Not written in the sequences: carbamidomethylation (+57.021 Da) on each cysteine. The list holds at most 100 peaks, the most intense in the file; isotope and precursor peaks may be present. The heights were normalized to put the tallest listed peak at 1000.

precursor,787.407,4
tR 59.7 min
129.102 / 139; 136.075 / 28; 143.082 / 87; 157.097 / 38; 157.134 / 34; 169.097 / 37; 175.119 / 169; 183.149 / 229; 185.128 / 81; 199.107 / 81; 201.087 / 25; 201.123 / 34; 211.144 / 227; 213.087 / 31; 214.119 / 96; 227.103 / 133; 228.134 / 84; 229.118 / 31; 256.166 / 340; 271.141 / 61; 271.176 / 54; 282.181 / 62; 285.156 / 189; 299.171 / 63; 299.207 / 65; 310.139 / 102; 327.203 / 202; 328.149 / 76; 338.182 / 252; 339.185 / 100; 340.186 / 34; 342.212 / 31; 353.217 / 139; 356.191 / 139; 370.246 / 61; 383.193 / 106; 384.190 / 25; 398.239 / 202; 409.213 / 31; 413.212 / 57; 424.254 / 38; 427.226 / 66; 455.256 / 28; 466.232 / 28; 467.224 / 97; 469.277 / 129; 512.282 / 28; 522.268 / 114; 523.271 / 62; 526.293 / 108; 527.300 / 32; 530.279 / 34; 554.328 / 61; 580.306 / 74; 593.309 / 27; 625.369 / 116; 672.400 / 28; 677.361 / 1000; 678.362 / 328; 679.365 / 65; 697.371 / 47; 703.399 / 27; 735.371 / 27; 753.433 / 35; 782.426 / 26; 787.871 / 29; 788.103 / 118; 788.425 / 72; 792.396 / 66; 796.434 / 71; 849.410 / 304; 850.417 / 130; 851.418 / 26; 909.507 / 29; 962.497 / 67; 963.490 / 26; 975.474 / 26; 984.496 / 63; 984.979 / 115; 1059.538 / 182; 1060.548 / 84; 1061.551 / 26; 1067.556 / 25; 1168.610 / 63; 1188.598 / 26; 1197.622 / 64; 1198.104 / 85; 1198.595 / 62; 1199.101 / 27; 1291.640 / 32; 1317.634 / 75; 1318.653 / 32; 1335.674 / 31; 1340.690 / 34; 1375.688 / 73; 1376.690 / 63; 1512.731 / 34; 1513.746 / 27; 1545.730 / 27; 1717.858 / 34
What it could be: {"AALAAAGVQPETVGVVEAHGTGTPIGDPIEYR": "very strong, 99%"}
Mods: none | Molecular formula: C138H220N38O46 | Monoisotopic mass: 3145.6044 Da | Backbone bonds with an ion: 21 of 31 | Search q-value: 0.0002 | From protein: Mycocerosate synthase (mas, A0ABD4Q2W2) | Protein positions: 294-325 | Taxon: Mycobacterium tuberculosis | Order not fixed by the main ion series: P10-V13, G14-A18, T21-T23
Interpreted peaks: 129.10 is int. GV-CO | 136.08 is immonium Y | 143.08 is b2+ | 157.10 is int. GV | 157.13 is int. AL-CO | 175.12 is y1+ | 183.15 is int. PI-CO | 185.13 is int. AL | 199.11 is int. TP | 201.09 is int. EA | 201.12 is int. TV | 211.14 is int. PI | 213.09 is int. DP | 214.12 is int. AAA | 227.10 is int. PE | 228.13 is int. VQ | 229.12 is int. VE | 256.17 is b3+ | 271.14 is int. AAAG | 285.16 is int. GVQ | 299.17 is int. AAGV | 299.21 is a4+ | 310.14 is int. PET-H2O | 327.20 is b4+ | 328.15 is int. PET | 338.18 is y2+ | 339.19 is y2+ isotope | 340.19 is int. PIE | 356.19 is int. AGVQ | 370.25 is a5+ | 383.19 is int. PIGD | 384.19 is int. PIGD isotope | 398.24 is b5+ | 427.23 is int. PETV | 467.22 is y3+ | 469.28 is b6+ | 526.29 is b7+ | 527.30 is b7+ isotope | 530.28 is y9++ | 580.31 is y4+ | 625.37 is b8+ | 677.36 is y5+ | 678.36 is y5+ isotope | 679.37 is y5+ 2nd isotope | 753.43 is b9+ | 792.40 is y6+ | 849.41 is y7+ | 850.42 is y7+ isotope | 851.42 is y7+ 2nd isotope | 962.50 is y8+ | 963.49 is y8+ isotope | 975.47 is y19-H2O++ | 984.50 is y19++ | 1059.54 is y9+ | 1060.55 is y9+ isotope | 1061.55 is y9+ 2nd isotope | 1188.60 is y23-H2O++ | 1197.62 is y23++ | 1318.65 is y12+ | 1340.69 is b29++ | 1375.69 is y13+ | 1376.69 is y13+ isotope | 1512.73 is y14+ | 1513.75 is y14+ isotope

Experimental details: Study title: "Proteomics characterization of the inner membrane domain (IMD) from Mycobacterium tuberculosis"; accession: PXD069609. Species sampled: Mycobacterium tuberculosis TBR27. Membrane fractions pelleted, SDS-PAGE short run, in-gel trypsin digestion; nanoLC on C18 column, 150 min gradient, Q Exactive DDA, HCD. The sample: material: inner membrane domain fraction; medium: Middlebrook 7H9 with OADC. Protease: trypsin. Instrument: Q Exactive.